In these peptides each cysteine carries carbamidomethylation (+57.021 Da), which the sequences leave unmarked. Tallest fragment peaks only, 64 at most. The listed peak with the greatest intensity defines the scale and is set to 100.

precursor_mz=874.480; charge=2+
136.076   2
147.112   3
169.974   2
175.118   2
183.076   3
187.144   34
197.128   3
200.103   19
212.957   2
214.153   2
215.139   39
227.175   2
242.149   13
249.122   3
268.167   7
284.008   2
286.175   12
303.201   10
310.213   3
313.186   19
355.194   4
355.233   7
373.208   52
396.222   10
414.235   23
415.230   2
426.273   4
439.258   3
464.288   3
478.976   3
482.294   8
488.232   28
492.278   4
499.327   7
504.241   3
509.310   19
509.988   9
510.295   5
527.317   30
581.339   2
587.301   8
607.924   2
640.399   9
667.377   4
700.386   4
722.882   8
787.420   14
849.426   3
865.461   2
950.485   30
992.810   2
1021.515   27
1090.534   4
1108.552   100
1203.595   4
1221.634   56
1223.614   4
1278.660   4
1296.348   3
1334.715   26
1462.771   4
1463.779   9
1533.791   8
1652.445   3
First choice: TLAQLISAYSLVDPEK
Confidence: confident
Lower-ranked matches: none found
Modifications: none | Formula: C79H130N18O26 | Theoretical neutral mass: 1746.9404 Da | Matched intensity: 84% | Backbone bonds with an ion: 13 of 15 | Species: Homo sapiens | Residues the ladder does not order: T1-L2, P14-E15
Peaks accounted for:
- immonium Y, 136.076
- y1, 147.112
- a2, 187.144
- b2-H2O, 197.128
- int(AQ), 200.103
- int(QL-CO), 214.153
- b2, 215.139
- int(LI), 227.175
- int(QL), 242.149
- b3-H2O, 268.167
- b3, 286.175
- int(LAQ), 313.186
- y3-H2O, 355.194
- int(QLI), 355.233
- y3, 373.208
- b4-H2O, 396.222
- b4, 414.235
- int(LAQL), 426.273
- y4, 488.232
- b5-H2O, 509.310
- b5-NH3, 510.295
- b5, 527.317
- y5, 587.301
- b6, 640.399
- y6, 700.386
- y13-H2O^2, 722.882
- y7, 787.420
- precursor-H2O^2, 865.461
- y8, 950.485
- y9, 1021.515
- y10-H2O, 1090.534
- y10, 1108.552
- y11, 1221.634
- y12, 1334.715
- y13, 1462.771

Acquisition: Organism: Homo sapiens. Fragmentation was done with HCD.